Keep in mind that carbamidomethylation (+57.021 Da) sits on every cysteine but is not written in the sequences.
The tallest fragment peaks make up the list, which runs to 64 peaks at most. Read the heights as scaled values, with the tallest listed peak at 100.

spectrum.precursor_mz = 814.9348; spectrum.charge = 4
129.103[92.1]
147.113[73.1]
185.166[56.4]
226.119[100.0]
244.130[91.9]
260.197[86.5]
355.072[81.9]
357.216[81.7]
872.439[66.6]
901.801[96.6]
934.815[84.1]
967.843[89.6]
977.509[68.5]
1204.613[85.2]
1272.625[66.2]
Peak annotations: y1-H2O+ 129.103, y1+ 147.113, b2-H2O+ 226.119, b2+ 244.130, y2+ 260.197, b3+ 357.216, y23+++ 872.439, y17++ 977.509, y10+ 1204.613
Possible identities:
  DKLVVSTSCSLLHTAVDLINETKLDDEIK: 0.90
Modified residues: only the fixed ones; Chemical formula: C140H238N36O50S; Precursor error: +5.9 ppm; Bond coverage: 7 of 28; Observed mass: 3255.710 Da

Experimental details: In terms of species, the sample is from Arabidopsis thaliana. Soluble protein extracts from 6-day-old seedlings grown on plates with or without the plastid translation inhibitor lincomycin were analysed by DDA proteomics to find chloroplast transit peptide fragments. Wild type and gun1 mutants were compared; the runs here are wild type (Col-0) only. enzyme=trypsin. Acquisition instrument: Q Exactive.